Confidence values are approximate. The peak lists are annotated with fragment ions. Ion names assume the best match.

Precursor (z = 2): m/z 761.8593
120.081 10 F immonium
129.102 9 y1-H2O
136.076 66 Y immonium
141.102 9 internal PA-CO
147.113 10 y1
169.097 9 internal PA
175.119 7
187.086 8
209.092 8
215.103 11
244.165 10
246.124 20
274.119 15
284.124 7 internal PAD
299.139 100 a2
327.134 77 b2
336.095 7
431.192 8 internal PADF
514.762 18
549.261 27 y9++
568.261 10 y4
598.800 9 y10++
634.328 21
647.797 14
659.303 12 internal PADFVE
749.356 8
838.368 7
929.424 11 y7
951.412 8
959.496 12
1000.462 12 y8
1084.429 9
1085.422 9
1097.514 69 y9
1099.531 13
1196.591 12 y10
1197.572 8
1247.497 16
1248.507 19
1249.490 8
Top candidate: YYVPADFVEYEK, near certain, 99%
Theoretical neutral mass: 1521.7028 Da | Precursor mass error: +0.8 ppm | Share of listed intensity explained: 65% | Source protein: Phosphorylase b kinase regulatory subunit beta (PHKB, Q93100) | Residues: 410-421 | Taxon: Homo sapiens

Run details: The sample analysed here came from Homo sapiens. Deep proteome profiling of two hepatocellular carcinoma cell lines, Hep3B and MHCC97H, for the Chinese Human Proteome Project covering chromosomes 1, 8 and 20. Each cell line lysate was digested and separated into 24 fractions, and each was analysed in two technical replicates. Experimental condition: run type: fraction series; strain: MHCC97H; material: cells; health: hepatocellular carcinoma; method: Q Exactive, data-dependent LC-MS/MS; fraction: fraction 1. Ion dissociation was performed by HCD.